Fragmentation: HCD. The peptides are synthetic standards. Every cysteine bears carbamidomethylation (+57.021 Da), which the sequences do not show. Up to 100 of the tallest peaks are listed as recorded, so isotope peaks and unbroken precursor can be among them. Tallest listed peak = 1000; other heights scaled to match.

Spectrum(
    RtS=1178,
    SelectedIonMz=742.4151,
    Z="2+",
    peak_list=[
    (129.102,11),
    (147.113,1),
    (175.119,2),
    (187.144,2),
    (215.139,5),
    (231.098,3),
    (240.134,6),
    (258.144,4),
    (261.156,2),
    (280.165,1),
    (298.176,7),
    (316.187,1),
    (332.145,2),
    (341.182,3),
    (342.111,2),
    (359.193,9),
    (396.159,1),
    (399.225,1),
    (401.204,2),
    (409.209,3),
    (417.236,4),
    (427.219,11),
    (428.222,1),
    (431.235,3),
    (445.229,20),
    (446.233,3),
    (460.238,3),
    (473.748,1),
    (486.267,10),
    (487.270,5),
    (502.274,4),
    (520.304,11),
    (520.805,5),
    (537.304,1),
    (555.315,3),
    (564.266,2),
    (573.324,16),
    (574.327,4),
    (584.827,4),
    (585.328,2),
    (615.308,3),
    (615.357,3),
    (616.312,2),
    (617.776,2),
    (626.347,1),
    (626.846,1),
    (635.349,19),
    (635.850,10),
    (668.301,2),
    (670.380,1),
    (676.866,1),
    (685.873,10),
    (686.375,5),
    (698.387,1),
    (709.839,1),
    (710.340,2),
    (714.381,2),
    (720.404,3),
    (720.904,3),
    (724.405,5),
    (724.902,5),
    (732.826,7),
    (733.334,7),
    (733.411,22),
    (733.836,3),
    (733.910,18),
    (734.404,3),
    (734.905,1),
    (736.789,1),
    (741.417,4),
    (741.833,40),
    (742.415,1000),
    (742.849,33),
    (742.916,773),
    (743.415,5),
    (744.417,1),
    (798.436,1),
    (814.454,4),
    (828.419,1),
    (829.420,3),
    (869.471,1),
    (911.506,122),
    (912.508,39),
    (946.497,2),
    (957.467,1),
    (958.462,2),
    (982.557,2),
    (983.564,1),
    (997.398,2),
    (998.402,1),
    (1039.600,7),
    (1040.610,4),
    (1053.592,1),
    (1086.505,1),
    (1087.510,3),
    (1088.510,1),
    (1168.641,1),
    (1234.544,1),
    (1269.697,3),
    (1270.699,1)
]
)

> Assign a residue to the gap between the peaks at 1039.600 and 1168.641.
The gap is 129.041, which matches glutamate (E), residue mass 129.043.

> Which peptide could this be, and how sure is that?
ITTEKPAGAIAGAQR
P(correct): 99%

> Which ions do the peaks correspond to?
175.119 is y1, 187.144 is a2, 215.139 is b2, 231.098 is int(TE), 240.134 is int(EK-18), 258.144 is int(EK), 298.176 is b3-18, 316.187 is b3, 332.145 is int(TTE), 341.182 is int(TEK-18), 359.193 is int(TEK), 417.236 is a4, 427.219 is b4-18, 428.222 is b4-18+i, 431.235 is y4, 445.229 is b4, 446.233 is b4+i, 460.238 is int(TTEK), 502.274 is y5, 520.304 is y11(2+), 520.805 is y11(2+)+i, 555.315 is b5-18, 573.324 is b5, 574.327 is b5+i, 584.827 is y12(2+), 585.328 is y12(2+)+i, 615.357 is y6, 626.347 is y13-18(2+), 626.846 is y13-18(2+)+i, 635.349 is y13(2+), 635.850 is y13(2+)+i, 670.380 is b6, 676.866 is y14-18(2+), 685.873 is y14(2+), 686.375 is y14(2+)+i, 733.411 is parent-18(2+), 733.910 is parent-18(2+)+i, 742.415 is parent(2+), 742.916 is parent(2+)+i, 743.415 is parent(2+)+2i, 798.436 is b8, 814.454 is y9, 869.471 is b9, 911.506 is y10, 912.508 is y10+i, 982.557 is b10, 983.564 is b10+i, 1039.600 is y11, 1040.610 is y11+i, 1053.592 is b11, 1168.641 is y12, 1269.697 is y13, 1270.699 is y13+i

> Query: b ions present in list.
b2, b3, b4, b5, b6, b8, b9, b10 and b11.